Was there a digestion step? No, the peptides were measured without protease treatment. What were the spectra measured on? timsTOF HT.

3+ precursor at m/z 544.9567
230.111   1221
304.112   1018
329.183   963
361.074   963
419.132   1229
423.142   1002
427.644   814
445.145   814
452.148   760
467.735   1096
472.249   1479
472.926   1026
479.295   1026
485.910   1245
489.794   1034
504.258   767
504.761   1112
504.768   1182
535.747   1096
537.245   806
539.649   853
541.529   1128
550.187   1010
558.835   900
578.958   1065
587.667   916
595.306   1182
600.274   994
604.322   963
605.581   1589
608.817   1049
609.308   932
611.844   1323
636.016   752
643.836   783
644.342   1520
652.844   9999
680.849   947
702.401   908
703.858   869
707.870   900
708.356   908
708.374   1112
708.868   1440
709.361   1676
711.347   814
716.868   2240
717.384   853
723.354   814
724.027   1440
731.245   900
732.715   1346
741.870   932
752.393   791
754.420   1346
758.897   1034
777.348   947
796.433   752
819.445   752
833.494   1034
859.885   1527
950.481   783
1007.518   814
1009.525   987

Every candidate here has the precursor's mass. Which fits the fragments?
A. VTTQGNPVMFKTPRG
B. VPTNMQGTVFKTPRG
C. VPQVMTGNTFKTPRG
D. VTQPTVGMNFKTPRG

(D)

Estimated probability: 99%
Marked peaks: 652.844 b12++; 716.868 y13++; 644.342 y12-NH3++; 595.306 y11-H2O++; 708.374 y13-H2O++ iso1; 758.897 y14-NH3++; 329.183 b3; 604.322 y11++; 708.356 y13-NH3++; 707.870 y13-H2O++; 1007.518 y9; 643.836 b12-H2O++; 950.481 y8; 504.258 y9++; 819.445 y7